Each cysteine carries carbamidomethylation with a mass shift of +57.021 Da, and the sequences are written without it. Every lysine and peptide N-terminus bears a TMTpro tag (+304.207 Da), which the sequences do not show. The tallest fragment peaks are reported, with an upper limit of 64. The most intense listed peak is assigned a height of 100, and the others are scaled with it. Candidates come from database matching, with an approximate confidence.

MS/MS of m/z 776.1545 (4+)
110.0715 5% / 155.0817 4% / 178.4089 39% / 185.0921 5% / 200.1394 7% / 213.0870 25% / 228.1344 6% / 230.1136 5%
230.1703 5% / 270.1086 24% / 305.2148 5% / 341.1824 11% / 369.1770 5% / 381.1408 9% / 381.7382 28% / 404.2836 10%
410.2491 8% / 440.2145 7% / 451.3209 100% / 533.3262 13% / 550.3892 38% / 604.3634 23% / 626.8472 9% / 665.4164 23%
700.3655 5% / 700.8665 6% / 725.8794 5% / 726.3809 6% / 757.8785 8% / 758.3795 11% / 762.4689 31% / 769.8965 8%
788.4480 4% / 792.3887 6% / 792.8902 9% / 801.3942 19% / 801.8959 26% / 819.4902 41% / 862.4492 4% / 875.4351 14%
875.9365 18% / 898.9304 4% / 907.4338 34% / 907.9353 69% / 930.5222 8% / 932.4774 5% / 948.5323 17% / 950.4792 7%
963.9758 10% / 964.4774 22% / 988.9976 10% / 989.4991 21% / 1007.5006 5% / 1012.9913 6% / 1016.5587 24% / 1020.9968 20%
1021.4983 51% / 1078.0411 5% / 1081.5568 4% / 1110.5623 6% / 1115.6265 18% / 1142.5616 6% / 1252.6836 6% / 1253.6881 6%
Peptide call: VEAPSLDVHM[Oxidation]DSPDINIEGPDVK
ID confidence: 99%
Modifications: oxidation on M10; Theoretical neutral mass: 3100.5884 Da; Mass error: +0.2 ppm; Share of listed intensity explained: 75%; Bonds covered: 19 of 22; From protein: Neuroblast differentiation-associated protein AHNAK (AHNAK, Q09666); Protein positions: 4949-4971; Organism: Homo sapiens; Residues the ladder does not order: P4-S5, L6-D7, P13-D14
Peak annotations: 451.3209: y1; 550.3892: y2; 665.4164: y3; 762.4689: y4; 381.7382: y4^2; 819.4902: y5; 410.2491: y5^2; 948.5323: y6; 404.2836: b1; 533.3262: b2; 604.3634: b3; 788.4480: b5; 1016.5587: b7; 1115.6265: b8; 1252.6836: b9; 626.8472: b9^2; 700.3655: b10^2; 757.8785: b11^2; 801.3942: b12^2; 907.4338: b14^2; 963.9758: b15^2; 1020.9968: b16^2; 930.5222: y6-18; 792.3887: b12-18^2; 155.0817: int GP; 185.0921: int PS; 200.1394: int IN-28; 213.0870: int PD; 228.1344: int IN; 270.1086: int GPD; 369.1770: int GPDV; 440.2145: int PDIN; 110.0715: H immonium; 305.2148: cleaved tag; 700.8665: b10^2 isotope; 758.3795: b11^2 isotope; 792.8902: b12-18^2 isotope; 801.8959: b12^2 isotope; 907.9353: b14^2 isotope; 964.4774: b15^2 isotope; 1253.6881: b9 isotope

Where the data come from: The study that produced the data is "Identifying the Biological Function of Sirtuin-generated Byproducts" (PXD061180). organism=Homo sapiens. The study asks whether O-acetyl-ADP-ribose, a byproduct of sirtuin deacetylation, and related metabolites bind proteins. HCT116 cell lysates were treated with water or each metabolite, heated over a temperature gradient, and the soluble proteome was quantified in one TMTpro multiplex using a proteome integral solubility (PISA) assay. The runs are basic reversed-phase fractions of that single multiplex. The peptides come from proteins digested with trypsin. Spectra were acquired by HCD fragmentation; the instrument was Orbitrap Fusion Lumos.